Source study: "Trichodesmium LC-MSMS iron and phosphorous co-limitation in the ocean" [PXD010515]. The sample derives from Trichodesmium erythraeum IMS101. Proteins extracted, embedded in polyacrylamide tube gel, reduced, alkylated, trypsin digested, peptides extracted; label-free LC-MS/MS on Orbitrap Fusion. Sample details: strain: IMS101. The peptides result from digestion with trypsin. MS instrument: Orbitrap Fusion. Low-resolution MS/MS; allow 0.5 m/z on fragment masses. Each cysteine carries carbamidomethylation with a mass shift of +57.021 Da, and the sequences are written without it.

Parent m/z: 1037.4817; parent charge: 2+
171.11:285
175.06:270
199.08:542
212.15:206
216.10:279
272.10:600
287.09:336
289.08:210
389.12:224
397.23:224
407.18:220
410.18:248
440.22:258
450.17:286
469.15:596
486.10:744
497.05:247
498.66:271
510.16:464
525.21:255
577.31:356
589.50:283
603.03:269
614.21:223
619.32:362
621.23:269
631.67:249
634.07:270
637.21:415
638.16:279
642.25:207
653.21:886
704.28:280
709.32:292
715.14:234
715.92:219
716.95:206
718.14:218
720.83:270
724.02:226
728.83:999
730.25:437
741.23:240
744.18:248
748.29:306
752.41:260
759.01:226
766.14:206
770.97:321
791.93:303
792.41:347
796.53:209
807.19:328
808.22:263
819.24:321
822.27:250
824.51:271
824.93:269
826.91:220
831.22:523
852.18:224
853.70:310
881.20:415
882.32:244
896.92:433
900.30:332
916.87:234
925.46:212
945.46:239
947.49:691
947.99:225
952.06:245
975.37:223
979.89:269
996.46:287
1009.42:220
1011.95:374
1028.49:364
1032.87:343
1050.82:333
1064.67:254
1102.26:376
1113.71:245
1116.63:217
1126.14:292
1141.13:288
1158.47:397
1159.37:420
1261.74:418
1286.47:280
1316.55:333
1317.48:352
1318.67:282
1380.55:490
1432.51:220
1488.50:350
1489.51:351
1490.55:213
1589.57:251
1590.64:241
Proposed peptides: {"VVSQATGDGTYNEVFM[Dioxidation]APR": 0.85, "something unlisted": 0.15}
Modified residues: dioxidation on M16
Calculated mass: 2072.9473 Da
Intensity explained: 21%
Bonds covered: 10 of 18
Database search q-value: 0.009
From protein: Nitrogenase protein alpha chain (nifD, O84929)
Location: 251-269
Precursor neutral mass: 2072.949 Da
Peak assignments:
m/z 171.11: a2
m/z 175.06: y1
m/z 199.08: b2
m/z 272.10: y2
m/z 397.23: b4-NH3
m/z 653.21: y5
m/z 730.25: a8
m/z 741.23: b8-NH3
m/z 752.41: y6
m/z 881.20: y7
m/z 882.32: y7 M+1
m/z 1028.49: precursor-H2O^2+
m/z 1158.47: y9
m/z 1316.55: y11
m/z 1488.50: y13
m/z 1489.51: y13 M+1
m/z 1589.57: y14
m/z 1590.64: y14 M+1